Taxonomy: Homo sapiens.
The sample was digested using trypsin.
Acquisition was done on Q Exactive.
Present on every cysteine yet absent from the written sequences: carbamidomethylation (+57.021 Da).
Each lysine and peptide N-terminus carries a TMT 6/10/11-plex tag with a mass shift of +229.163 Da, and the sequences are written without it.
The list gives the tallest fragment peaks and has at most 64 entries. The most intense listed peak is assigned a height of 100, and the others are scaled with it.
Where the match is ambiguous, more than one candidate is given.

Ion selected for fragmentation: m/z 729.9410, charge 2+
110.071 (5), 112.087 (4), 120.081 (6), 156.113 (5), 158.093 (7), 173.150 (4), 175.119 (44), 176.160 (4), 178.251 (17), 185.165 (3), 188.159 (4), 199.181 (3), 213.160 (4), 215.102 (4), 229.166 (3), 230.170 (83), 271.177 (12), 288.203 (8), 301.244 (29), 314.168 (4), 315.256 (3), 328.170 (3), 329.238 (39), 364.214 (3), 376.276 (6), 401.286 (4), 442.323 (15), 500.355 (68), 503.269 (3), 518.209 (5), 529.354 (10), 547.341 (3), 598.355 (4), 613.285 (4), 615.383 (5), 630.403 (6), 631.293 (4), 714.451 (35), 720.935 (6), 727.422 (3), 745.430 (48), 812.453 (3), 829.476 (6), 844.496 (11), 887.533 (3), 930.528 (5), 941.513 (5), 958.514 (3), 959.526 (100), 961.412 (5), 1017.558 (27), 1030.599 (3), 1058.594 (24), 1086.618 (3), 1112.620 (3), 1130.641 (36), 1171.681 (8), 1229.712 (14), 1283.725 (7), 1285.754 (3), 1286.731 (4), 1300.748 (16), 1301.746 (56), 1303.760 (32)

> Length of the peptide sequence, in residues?
The peptide is 11 residues long.

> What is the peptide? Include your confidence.
VLSTDVDVILR
Estimated confidence: secure

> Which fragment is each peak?
175.119,y1
288.203,y2
401.286,y3
500.355,y4
615.383,y5
714.451,y6
829.476,y7
930.528,y8
1017.558,y9
1130.641,y10
329.238,b1
442.323,b2
529.354,b3
630.403,b4
745.430,b5
844.496,b6
959.526,b7
1058.594,b8
1171.681,b9
158.093,y1-NH3
271.177,y2-NH3
598.355,y5-NH3
812.453,y7-NH3
727.422,b5-H2O
941.513,b7-H2O
301.244,a1
1030.599,a8
720.935,precursor-H2O 2+
185.165,VI-CO internal
213.160,VI internal
215.102,DV internal
314.168,VDV internal
112.087,imm R-NH3
230.170,intact tag

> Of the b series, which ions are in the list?
b1, b2, b3, b4, b5, b6, b7, b8 and b9.

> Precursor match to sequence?
The theoretical m/z is 729.9401, which gives an error of +1.2 ppm.

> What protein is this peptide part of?
Palmitoyl-protein thioesterase ABHD10, mitochondrial (ABHD10, Q9NUJ1), residues 264 to 274.

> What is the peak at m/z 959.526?
For m/z 959.526, the assignment is b7: the first 7 residues (VLSTDVD), charge 1+.